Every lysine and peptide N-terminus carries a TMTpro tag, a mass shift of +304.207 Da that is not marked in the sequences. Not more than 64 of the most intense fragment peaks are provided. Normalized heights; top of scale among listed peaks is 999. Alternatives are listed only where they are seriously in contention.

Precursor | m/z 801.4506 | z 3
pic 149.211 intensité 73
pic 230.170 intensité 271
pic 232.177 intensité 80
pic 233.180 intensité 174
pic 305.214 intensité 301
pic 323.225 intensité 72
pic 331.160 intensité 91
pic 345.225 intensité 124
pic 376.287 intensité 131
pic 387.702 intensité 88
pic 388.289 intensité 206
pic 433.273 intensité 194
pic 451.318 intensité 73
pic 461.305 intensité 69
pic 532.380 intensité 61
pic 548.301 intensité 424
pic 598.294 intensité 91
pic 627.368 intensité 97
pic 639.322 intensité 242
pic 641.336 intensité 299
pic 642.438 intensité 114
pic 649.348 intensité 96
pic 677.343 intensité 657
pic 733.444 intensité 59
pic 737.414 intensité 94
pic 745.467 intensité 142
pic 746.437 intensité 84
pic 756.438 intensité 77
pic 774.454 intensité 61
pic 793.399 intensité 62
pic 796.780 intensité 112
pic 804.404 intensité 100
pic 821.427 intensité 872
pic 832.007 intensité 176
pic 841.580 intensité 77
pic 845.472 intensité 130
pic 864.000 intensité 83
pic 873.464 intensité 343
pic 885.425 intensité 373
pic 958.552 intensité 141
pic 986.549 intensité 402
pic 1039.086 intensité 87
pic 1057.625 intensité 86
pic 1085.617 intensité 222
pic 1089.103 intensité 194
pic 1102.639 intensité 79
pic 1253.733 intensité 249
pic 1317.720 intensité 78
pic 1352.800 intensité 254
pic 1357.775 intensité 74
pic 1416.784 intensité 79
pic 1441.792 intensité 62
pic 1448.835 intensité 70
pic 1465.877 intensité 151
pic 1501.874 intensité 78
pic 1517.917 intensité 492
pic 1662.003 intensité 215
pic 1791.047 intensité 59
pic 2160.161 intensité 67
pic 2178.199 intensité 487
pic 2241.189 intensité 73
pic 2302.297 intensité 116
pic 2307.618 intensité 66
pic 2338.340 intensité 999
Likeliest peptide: QDEPVIVKPM(ox)PGRPNT (0.65) / QDEPVIVKPMP(ox)GRPNT (0.20) / QDEPVIVKP(ox)MPGRPNT (0.10)
Positional isomers that this scan does not fully resolve.
Species: Mus musculus
Fragment assignments under the best match:
m/z 305.214: intact tag
m/z 331.160: y3
m/z 433.273: b1
m/z 548.301: b2
m/z 641.336: y6
m/z 649.348: a3
m/z 677.343: b3
m/z 756.438: y11-H2O++
m/z 774.454: int(KPM(ox)P)
m/z 821.427: y8-CH4SO
m/z 841.580: int(PVIVK)
m/z 845.472: a5
m/z 873.464: b5
m/z 885.425: y8
m/z 958.552: b12++
m/z 986.549: b6
m/z 1057.625: a7
m/z 1085.617: b7
m/z 1253.733: y9-CH4SO
m/z 1317.720: y9
m/z 1352.800: y10-CH4SO
m/z 1416.784: y10
m/z 1465.877: y11-CH4SO
m/z 1517.917: b8
m/z 1662.003: y13-CH4SO
m/z 1791.047: y14-CH4SO

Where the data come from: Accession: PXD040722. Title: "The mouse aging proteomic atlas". The sample comes from Mus musculus. The sample: strain: C57BL/6J; genotype: wild type; mixed in run: ages 6, 15, 24 and 30 months. Protein cleavage by trypsin. What were the spectra measured on? Orbitrap Fusion Lumos.